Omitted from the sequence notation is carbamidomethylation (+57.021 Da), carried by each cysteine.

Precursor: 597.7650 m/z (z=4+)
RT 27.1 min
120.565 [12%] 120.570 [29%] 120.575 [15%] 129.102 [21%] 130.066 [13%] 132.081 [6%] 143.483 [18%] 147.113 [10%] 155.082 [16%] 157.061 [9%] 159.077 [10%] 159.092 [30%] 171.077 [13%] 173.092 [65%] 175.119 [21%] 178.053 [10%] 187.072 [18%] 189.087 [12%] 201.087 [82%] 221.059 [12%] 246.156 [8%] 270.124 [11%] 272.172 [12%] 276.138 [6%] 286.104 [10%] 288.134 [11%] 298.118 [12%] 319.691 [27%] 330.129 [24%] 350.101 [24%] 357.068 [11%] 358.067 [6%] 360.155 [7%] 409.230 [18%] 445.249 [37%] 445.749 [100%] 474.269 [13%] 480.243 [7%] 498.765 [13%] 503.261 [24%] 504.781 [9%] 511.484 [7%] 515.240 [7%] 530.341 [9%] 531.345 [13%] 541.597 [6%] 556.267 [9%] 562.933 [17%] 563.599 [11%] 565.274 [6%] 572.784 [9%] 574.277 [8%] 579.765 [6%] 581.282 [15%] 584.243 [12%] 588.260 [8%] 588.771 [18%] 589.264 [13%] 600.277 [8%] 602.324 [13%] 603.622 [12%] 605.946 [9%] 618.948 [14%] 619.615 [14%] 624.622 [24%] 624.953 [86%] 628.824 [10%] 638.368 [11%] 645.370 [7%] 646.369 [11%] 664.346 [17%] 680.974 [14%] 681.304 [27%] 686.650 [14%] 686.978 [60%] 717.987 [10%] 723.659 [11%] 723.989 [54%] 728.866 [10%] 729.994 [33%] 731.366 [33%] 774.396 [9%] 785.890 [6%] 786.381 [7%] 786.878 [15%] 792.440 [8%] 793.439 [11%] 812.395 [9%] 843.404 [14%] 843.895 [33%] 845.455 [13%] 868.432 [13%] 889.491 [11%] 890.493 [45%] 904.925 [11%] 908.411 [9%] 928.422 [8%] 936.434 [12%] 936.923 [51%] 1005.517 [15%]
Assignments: {"immonium W": 159.092, "a2": 173.092, "y1": 175.119, "b2": 201.087, "y2": 272.172, "y5++": 319.691, "b3": 330.129, "y3": 409.230, "y8++": 498.765, "y14+++": 562.933, "y15+++": 605.946, "y16+++": 624.953, "y10++": 628.824, "y5": 638.368, "y11++": 664.346, "y17+++": 686.978, "y12++": 728.866, "y18+++": 729.994, "y13++": 786.381, "y14++": 843.895, "y7": 868.432, "y16-CH4SO++": 904.925, "y15++": 908.411, "y16-NH3++": 928.422, "y16++": 936.923}
Likeliest peptide: AEEWGEDDEAIM[Oxidation]KN[Deamidated]DTKHPR, 0.95
Modifications: oxidation on M12 and deamidation on N14
Molecular formula: C99H150N28O39S
Monoisotopic mass: 2387.0336 Da
Precursor error: -1.1 ppm
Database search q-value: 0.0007
Source protein: Condensin complex subunit dpy-26 (dpy-26, G5EGE9)
Protein positions: 505-524
Organism: Caenorhabditis elegans
Precursor neutral mass: 2387.031 Da
Residues whose order the peaks leave open: A1-E2, I11-M12, N14-D15, T16-K17

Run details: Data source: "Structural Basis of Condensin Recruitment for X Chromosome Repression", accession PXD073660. In terms of species, the sample is from Caenorhabditis elegans. Conditions of this sample: treatment: BS3 cross-linking; dose: 0.5 mM BS3; extract: in-gel trypsin digest of cross-linked bands. Digestion enzyme: trypsin. The spectra were recorded on Orbitrap Ascend.